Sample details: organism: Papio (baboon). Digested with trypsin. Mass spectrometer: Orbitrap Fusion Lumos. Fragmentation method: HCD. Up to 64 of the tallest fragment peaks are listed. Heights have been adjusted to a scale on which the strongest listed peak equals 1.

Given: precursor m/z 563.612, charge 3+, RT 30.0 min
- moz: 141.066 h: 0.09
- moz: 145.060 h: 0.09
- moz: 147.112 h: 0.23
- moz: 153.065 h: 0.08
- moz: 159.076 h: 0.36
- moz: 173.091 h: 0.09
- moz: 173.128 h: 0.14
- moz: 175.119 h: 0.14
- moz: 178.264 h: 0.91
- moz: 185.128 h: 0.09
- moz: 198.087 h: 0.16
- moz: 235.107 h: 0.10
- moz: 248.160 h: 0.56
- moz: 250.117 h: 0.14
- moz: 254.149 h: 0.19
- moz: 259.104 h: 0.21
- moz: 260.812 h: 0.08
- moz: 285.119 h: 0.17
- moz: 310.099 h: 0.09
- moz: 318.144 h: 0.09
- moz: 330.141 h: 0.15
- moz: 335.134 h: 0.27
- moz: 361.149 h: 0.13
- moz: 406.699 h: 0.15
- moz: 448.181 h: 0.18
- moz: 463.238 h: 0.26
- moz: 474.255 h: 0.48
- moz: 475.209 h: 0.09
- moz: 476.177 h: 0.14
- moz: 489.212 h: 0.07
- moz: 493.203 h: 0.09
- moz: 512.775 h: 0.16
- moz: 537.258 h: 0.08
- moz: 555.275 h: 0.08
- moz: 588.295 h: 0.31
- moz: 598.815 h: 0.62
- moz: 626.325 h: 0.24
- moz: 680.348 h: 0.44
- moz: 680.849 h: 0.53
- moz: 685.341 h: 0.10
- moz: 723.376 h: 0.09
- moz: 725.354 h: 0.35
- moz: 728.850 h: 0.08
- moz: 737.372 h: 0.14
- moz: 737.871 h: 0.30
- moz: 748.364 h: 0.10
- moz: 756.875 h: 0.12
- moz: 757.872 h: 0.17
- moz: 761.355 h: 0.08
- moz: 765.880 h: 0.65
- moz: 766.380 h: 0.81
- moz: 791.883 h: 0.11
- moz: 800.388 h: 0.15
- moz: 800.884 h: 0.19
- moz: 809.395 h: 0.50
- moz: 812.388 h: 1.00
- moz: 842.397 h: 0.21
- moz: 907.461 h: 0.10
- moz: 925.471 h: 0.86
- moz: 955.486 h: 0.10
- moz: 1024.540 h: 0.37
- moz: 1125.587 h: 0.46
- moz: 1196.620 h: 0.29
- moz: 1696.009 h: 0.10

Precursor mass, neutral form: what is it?
Neutral mass = 3 × (m/z − 1.00728) = 1687.814 Da.

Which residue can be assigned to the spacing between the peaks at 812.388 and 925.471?
Measured gap 113.083 versus residue mass 113.084: a match to leucine or isoleucine (L/I).

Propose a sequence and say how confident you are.
  ASGNYATVISHNPETK - very strong

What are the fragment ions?
b2-H2O+	141.066
internal SG	145.060
y1+	147.112
b2+	159.076
internal AT	173.091
b3-H2O+	198.087
internal YA	235.107
y2+	248.160
internal SGN	259.104
b4+	330.141
internal GNY	335.134
y7++	406.699
y8++	463.238
y4+	474.255
b5-NH3+	476.177
b5+	493.203
y9++	512.775
y5+	588.295
y11++	598.815
y12++	680.348
y12++ 13C	680.849
y6+	725.354
y13-NH3++	728.850
y13++	737.372
y14-H2O++	756.875
y14++	765.880
y14++ 13C	766.380
y15-H2O++	800.388
y15-NH3++	800.884
y15++	809.395
y7+	812.388
y8-H2O+	907.461
y8+	925.471
y9+	1024.540
y10+	1125.587
y11+	1196.620

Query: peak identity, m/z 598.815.
That peak, m/z 598.815, is y11++: the last 11 residues (ATVISHNPETK), charge 2+.